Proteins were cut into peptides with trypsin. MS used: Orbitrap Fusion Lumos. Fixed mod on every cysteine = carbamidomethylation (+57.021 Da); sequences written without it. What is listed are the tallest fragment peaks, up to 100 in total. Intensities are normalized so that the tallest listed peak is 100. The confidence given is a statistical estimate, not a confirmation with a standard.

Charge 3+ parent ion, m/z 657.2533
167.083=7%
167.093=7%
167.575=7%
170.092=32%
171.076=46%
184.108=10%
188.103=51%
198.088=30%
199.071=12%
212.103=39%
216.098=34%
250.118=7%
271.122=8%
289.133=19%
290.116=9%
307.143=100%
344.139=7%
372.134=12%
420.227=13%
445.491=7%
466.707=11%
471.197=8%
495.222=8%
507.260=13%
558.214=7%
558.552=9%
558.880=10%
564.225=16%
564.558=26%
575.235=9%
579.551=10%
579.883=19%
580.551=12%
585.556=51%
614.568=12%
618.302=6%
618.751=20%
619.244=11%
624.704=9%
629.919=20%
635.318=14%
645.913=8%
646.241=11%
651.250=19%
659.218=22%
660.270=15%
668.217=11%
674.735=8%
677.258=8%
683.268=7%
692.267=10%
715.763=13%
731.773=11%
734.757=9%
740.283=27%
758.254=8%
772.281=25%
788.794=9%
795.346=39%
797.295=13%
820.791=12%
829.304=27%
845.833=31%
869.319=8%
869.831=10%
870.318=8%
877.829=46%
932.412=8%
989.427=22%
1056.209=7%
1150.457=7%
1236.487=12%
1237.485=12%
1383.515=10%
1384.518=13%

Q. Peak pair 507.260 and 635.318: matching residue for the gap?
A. Peak-to-peak difference 128.058; matches glutamine (Q), residue mass 128.059.

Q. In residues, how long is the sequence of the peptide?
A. Residue count: 16.

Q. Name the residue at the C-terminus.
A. K (lysine).

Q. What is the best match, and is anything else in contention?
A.
#1 QSPNCM(ox)SCGHCQSICK - very strong

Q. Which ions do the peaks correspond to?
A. 307.143 is y2, 585.556 is y14³⁺, 188.103 is a2, 877.829 is y14²⁺, 212.103 is PN internal, 795.346 is y6, 216.098 is b2, 845.833 is y14-CH4SO²⁺, 198.088 is b2-H2O, 829.304 is y13²⁺, 740.283 is y12-CH4SO²⁺, 772.281 is y12²⁺, 659.218 is b11-H2O²⁺, 989.427 is y8, 618.751 is y10²⁺, 651.250 is precursor-H2O³⁺, 289.133 is y2-H2O, 660.270 is y11-CH4SO²⁺, 635.318 is y5, 420.227 is y3, 507.260 is y4, 1384.518 is y11 M+1, 820.791 is y13-NH3²⁺, 1237.485 is y10 M+1, 1236.487 is y10, 199.071 is b2-NH3, 372.134 is PNC internal, 614.568 is y15³⁺, 466.707 is y7²⁺, 668.217 is b11²⁺, 1383.515 is y11, 184.108 is PN-CO internal, 692.267 is y11²⁺, 575.235 is y9²⁺, 290.116 is y2-NH3, 932.412 is y7, 869.319 is y14-NH3²⁺, 495.222 is y8²⁺, 683.268 is y11-H2O²⁺